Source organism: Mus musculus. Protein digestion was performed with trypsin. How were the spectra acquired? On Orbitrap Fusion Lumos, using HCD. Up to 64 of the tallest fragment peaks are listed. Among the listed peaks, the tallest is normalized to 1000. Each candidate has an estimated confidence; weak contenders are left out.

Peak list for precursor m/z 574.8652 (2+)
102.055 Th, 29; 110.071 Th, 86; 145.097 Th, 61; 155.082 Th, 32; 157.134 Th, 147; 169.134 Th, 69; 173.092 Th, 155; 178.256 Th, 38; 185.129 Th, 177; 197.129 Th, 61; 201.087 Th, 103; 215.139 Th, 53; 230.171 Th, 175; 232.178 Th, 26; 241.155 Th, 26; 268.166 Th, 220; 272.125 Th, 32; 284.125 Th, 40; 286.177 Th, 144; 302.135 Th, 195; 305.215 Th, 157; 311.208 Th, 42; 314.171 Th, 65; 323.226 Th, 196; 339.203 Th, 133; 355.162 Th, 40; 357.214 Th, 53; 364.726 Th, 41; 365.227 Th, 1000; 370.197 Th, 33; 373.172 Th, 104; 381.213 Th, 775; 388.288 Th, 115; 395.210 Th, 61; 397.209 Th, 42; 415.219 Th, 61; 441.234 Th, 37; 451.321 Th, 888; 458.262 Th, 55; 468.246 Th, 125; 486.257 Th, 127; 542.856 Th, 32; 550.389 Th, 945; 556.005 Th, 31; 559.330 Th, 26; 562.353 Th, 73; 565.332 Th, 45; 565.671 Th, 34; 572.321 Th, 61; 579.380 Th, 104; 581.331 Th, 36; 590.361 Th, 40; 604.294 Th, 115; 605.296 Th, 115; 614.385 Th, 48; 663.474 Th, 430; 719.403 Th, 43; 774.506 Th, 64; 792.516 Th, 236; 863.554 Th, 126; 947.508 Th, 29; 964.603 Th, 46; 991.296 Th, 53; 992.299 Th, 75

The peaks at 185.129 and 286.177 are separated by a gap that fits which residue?
Here the gap is 101.048, a match for threonine (T) with its residue mass of 101.048.

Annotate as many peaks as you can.
451.321 (y1); 550.389 (y2); 663.474 (y3); 792.516 (y4); 863.554 (y5); 964.603 (y6); 185.129 (b2); 286.177 (b3); 357.214 (b4); 486.257 (b5); 774.506 (y4-H2O); 268.166 (b3-H2O); 339.203 (b4-H2O); 468.246 (b5-H2O); 581.331 (b6-H2O); 157.134 (a2); 458.262 (a5); 145.097 (internal TA-CO); 155.082 (internal TA-H2O); 173.092 (internal TA); 197.129 (internal LT-H2O); 201.087 (internal AE); 215.139 (internal LT); 284.125 (internal TAE-H2O); 302.135 (internal TAE); 314.171 (internal AEI); 415.219 (internal LTAE); 102.055 (imm(E)); 305.215 (whole tag)

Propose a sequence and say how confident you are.
ALTAEIVK[TMTpro]
Assignment confidence: 99%
Not ruled out: none close

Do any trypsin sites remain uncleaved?
No site was missed.

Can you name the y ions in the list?
y1, y2, y3, y4, y5 and y6.